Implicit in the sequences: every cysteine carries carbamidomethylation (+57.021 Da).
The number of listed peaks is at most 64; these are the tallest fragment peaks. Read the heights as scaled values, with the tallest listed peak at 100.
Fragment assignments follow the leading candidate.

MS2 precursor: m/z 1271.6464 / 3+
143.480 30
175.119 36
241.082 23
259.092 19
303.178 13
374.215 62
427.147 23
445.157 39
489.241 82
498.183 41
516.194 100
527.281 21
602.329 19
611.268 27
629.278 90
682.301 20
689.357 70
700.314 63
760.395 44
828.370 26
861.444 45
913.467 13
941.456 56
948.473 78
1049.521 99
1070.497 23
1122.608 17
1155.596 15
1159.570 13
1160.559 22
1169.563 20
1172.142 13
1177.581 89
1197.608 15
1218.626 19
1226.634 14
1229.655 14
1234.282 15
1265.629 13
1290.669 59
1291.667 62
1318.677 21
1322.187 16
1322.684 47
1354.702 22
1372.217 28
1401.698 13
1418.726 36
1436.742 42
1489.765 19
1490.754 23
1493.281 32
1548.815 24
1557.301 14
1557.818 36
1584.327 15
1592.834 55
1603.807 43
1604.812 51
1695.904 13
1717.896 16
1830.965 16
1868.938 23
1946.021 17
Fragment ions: -
Proposed peptide: no reliable match
Neutral mass: 3811.917 Da

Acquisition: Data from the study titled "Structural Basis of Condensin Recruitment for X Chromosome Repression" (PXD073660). Species: Caenorhabditis elegans. Recombinant proteins cross-linked with 0.5 mM BS3, cross-linked bands excised from SDS-PAGE, in-gel trypsin digest; Vanquish Neo with 50 cm µPAC Neo column, 60 min gradient; Orbitrap Ascend DDA, stepped HCD. The sample: treatment: BS3 cross-linking; dose: 0.5 mM BS3; extract: in-gel trypsin digest of cross-linked bands. The peptides come from proteins digested with trypsin. What were the spectra measured on? Orbitrap Ascend.